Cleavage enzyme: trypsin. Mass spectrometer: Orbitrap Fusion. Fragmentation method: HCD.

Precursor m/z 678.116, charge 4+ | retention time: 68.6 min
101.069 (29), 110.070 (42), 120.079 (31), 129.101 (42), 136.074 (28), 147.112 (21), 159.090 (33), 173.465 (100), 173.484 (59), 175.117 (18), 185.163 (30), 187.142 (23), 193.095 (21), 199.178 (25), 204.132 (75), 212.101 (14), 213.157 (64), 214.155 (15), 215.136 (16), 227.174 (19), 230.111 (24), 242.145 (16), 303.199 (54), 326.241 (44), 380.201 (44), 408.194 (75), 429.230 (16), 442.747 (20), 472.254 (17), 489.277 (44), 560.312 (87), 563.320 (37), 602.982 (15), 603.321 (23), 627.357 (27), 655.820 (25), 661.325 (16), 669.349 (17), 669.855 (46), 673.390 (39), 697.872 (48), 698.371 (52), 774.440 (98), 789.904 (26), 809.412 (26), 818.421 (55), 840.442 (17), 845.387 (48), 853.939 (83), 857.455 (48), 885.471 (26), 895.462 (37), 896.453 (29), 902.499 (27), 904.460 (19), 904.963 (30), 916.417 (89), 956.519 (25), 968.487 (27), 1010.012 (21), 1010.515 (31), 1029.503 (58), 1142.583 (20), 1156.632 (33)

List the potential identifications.
AAQHPPALAVLSHTPSGATQTIAWVGK [almost certain]

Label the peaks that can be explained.
immonium Q = 101.069 | immonium H = 110.070 | y1-H2O = 129.101 | y1 = 147.112 | immonium W = 159.090 | VL-CO internal = 185.163 | TI-CO internal = 187.142 | y2 = 204.132 | TQ-H2O internal = 212.101 | VL internal = 213.157 | TI internal = 215.136 | TQ internal = 230.111 | y3 = 303.199 | a4 = 380.201 | b4 = 408.194 | b9++ = 429.230 | y8-H2O++ = 442.747 | y4-NH3 = 472.254 | y4 = 489.277 | y5 = 560.312 | y6 = 673.390 | b14++ = 697.872 | b14++ isotope = 698.371 | y7 = 774.440 | b17-H2O++ = 809.412 | b17++ = 818.421 | b18++ = 853.939 | b9 = 857.455 | y8-NH3 = 885.471 | b19-H2O++ = 895.462 | y8 = 902.499 | b19++ = 904.460 | b19++ isotope = 904.963 | b10 = 956.519 | b20++ = 968.487 | b21-H2O++ = 1010.012 | b21-H2O++ isotope = 1010.515 | b12 = 1156.632

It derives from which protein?
Putative aminopeptidase NPEPL1 (ROHU_020110, A0A498MZQ6), residues 204 to 230; number of other genes with the same peptide: 1.

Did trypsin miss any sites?
Missed cleavages: none.

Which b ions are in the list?
b4, b9, b10, b12, b14, b17, b18, b19 and b20.